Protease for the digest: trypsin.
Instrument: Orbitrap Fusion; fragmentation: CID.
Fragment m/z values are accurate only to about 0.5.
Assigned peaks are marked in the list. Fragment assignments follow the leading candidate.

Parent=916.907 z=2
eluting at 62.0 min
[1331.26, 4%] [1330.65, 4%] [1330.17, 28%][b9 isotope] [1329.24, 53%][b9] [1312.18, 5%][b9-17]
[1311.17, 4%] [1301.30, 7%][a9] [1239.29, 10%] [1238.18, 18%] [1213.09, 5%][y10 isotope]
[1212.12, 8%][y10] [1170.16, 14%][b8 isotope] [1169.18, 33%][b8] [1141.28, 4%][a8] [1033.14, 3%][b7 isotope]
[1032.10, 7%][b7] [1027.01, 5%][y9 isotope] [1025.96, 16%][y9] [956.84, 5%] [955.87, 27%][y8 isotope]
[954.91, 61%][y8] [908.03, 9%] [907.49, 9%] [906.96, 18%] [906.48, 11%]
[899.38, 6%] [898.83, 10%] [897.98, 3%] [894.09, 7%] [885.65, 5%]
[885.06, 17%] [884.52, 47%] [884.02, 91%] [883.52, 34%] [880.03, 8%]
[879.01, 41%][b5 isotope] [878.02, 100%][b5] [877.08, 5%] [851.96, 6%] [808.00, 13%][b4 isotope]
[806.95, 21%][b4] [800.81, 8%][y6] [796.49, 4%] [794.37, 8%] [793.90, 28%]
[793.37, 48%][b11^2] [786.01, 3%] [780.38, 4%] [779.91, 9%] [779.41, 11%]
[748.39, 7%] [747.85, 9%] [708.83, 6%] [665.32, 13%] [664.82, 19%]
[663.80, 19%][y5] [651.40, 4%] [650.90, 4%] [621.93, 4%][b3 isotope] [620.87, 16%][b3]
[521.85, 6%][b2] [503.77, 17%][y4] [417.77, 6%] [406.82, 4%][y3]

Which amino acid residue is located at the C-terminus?
Methionine (M)

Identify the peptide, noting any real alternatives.
1) [TMT6plex]-EYVWAPGHC[Carbamidomethyl]PC[Carbamidomethyl]PM 0.95

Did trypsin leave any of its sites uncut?
No missed cleavages.